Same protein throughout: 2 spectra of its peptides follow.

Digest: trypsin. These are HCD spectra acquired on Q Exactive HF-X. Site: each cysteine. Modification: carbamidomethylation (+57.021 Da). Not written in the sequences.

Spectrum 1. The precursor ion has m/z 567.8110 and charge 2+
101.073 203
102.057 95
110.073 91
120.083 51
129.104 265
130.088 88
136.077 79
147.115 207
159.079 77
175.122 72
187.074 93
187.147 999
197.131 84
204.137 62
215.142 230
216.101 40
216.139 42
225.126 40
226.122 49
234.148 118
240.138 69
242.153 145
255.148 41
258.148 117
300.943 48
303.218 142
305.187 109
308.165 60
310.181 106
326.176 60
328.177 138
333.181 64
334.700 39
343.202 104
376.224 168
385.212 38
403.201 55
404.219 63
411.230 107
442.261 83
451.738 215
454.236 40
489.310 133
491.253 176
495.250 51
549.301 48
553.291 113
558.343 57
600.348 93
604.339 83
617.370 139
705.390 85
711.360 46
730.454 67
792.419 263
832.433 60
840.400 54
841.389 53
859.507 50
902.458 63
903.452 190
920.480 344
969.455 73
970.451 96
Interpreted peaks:
147.115	y1 +K
333.181	y3 +GE
404.219	y4 +A
491.253	y5 +S
604.339	y6 +L
705.390	y7 +T
792.419	y8 +S
920.480	y9 +Q
215.142	b2 +TI
343.202	b3 +Q
129.104	y1-18
130.088	y1-17
258.148	y2-18
903.452	y9-17
451.738	y9-18^2+
197.131	b2-18
326.176	b3-17
187.147	a2
159.079	int SA
187.074	int GE
216.101	int QS
242.153	int IQ
101.073	imm Q
102.057	imm E
Proposed peptide: TIQSTLSAGEK (confident, 99%)

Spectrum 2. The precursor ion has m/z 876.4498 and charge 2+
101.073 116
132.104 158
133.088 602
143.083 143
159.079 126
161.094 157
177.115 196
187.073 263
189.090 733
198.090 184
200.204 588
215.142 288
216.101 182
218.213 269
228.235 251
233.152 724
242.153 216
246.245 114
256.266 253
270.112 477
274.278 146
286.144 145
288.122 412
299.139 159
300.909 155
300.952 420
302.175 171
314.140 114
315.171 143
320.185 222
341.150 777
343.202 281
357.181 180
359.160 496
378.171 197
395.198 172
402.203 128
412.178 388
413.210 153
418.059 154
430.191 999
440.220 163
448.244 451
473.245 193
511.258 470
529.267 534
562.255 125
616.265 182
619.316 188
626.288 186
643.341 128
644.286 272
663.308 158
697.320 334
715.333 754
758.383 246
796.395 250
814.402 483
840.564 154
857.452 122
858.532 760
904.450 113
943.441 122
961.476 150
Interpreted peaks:
132.104	y1 +L
233.152	y2 +T
320.185	y3 +S
448.244	y4 +Q
187.073	b2 +DA
288.122	b3 +T
359.160	b4 +A
529.267	b6 +AV
715.333	b8 +DA
814.402	b9 +V
961.476	b10 +F
215.142	y2-18
302.175	y3-18
270.112	b3-18
341.150	b4-18
511.258	b6-18
626.288	b7-18
697.320	b8-18
796.395	b9-18
159.079	a2
143.083	int AA
161.094	int ST-28
189.090	int ST
198.090	int QS-18
216.101	int QS
242.153	int IQ
286.144	int AVD
315.171	int ATAA
343.202	int TIQ
357.181	int AAVD
378.171	int FET
101.073	imm Q
Proposed peptide: DATAAVDAVFETIQSTL (confident, 99%)

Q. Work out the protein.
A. DNA-binding protein HU (CKN69_10455, A0A2R8A0F1, Carnobacterium divergens).

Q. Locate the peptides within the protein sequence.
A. DATAAVDAVFETIQSTL (21-37), TIQSTLSAGEK (32-42).

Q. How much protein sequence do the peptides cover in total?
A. Residue count: 22 covered of 91 total (24%).